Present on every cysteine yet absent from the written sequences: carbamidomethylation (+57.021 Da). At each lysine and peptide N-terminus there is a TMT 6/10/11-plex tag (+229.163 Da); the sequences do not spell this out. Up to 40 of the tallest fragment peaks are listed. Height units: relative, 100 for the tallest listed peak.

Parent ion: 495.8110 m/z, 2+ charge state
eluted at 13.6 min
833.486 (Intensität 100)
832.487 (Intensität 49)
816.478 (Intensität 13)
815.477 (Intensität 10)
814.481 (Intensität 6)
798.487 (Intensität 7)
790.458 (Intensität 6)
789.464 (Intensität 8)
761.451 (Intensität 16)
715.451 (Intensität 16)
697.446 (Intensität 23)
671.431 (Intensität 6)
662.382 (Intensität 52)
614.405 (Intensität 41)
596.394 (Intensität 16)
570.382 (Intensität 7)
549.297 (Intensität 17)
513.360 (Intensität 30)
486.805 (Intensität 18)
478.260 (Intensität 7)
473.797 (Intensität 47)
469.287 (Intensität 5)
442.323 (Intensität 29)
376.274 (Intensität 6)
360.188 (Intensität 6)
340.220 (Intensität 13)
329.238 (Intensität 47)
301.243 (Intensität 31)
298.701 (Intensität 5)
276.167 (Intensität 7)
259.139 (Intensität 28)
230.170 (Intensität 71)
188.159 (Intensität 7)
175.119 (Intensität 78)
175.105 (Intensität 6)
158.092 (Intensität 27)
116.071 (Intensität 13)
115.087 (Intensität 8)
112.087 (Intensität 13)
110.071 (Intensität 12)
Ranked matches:
- VLATTTR [0.99]
Elemental formula: C40[13C]4H80N11[15N]O13; Theoretical neutral mass: 989.6072 Da; Mass error: +0.2 ppm; Intensity explained: 62%; Bond coverage: 6 of 6; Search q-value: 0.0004; Protein match: Exosome complex component RRP46 (EXOSC5, A0A8V0XXJ3); Species: Gallus gallus; Measured neutral mass: 989.607 Da; Order not fixed by the main ion series: none
Peak annotations:
- 112.087: Imm-R-NH3
- 158.092: y_1-NH3
- 175.119: y_1
- 230.170: tag ion
- 259.139: y_2-NH3
- 276.167: y_2
- 301.243: a_1
- 329.238: b_1
- 360.188: y_3-NH3
- 442.323: b_2
- 478.260: y_4
- 486.805: p-H2O++
- 513.360: b_3
- 549.297: y_5
- 596.394: b_4-H2O
- 614.405: b_4
- 662.382: y_6
- 697.446: b_5-H2O
- 715.451: b_5
- 798.487: b_6-H2O

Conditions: Sample source (organism): Gallus gallus. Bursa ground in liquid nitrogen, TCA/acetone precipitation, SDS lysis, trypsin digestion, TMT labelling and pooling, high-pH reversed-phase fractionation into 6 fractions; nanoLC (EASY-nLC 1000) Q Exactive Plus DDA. Conditions of this sample: strain: specific-pathogen-free chicken; material: bursa of Fabricius; fraction: 5. The digesting enzyme was trypsin. Fragmentation was carried out by HCD, with Q Exactive Plus as the instrument.